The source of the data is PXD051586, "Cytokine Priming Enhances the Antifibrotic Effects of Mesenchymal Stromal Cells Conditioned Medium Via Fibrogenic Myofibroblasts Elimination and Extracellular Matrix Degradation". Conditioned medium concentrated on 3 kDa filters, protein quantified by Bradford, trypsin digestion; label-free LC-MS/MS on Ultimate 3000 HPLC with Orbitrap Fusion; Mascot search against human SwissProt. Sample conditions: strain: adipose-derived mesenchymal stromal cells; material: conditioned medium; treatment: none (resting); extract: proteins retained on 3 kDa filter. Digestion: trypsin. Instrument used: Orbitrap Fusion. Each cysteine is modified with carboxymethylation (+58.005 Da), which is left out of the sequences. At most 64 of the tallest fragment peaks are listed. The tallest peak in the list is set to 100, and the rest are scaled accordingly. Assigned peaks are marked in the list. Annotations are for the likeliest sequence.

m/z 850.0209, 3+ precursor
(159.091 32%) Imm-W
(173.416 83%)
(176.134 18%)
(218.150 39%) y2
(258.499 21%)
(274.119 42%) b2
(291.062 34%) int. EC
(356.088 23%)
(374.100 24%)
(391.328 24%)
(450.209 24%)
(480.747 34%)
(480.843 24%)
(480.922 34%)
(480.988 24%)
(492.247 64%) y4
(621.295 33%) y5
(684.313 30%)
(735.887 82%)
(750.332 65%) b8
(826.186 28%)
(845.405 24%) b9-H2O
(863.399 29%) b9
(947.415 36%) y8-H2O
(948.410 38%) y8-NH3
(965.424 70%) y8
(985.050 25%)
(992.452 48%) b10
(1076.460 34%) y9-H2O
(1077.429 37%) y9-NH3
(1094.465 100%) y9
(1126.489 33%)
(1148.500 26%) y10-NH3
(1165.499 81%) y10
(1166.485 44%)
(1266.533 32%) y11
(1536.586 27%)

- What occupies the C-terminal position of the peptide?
  Lysine, K.

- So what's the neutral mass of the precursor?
  2547.041 Da, calculated as (m/z − 1.00728) × 3.

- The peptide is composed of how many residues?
  It contains 23 residues.

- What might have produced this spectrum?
  1. WSGFSGGAIECETAENTEECIAK, probability 99%

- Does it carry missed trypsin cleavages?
  Zero.

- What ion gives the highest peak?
  That's y9 at m/z 1094.465, in other words the last 9 residues (ENTEECIAK), charge 1+.